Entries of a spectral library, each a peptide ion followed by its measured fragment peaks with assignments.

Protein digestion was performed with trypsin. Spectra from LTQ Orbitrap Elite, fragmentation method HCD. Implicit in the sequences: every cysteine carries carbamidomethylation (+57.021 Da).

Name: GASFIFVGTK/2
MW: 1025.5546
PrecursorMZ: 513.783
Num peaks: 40
120.081 25 immonium F
129.066 15 b(2)
129.102 10 y(1)-H2O
136.074 5
143.080 5
143.117 7
147.111 7 y(1)
171.074 5
173.128 12
175.118 7
189.101 5
198.086 7 b(3)-H2O
207.112 40 int. SF-CO
216.097 15 b(3)
233.164 8 int. FI-CO
235.107 15 int. SF
248.159 5 y(2)
261.159 6 int. FI
272.171 12
305.181 24 y(3)
317.159 15
335.169 6
345.154 13 b(4)-H2O
348.190 6 int. SFI
404.248 23 y(4)
472.286 9
495.257 5 int. SFIF
504.781 9 precursor-H2O++
551.317 76 y(5)
656.876 12
664.401 100 y(6)
670.891 6
672.406 5
685.906 6
713.895 9
743.442 5
811.470 38 y(7)
842.499 5
880.496 7 y(8)-H2O
898.501 51 y(8)
Estimated confidence: 99%

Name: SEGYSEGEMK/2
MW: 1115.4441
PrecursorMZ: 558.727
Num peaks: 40
126.054 7
129.101 3 y(1)-H2O
130.085 2 y(1)-NH3
136.074 8 immonium Y
147.112 5 y(1)
154.049 7
171.077 12
175.118 2
189.069 3
189.087 58 a(2)
193.095 6
199.070 3 b(2)-H2O
215.139 3
217.081 42 b(2)
243.132 2
274.103 16 b(3)
278.152 10 y(2)
288.868 2
303.142 2
314.096 3
324.495 3
330.164 3
332.108 5
357.716 2
409.171 5
419.156 3 b(4)-H2O
427.180 4
445.193 4
464.215 14 y(4)
465.224 3
550.220 3
556.554 2
591.896 2
593.261 8 y(5)
680.291 38 y(6)
771.712 3
843.356 12 y(7)
891.379 2
900.374 100 y(8)
1011.403 4 y(9)-H2O
Estimated confidence: 99%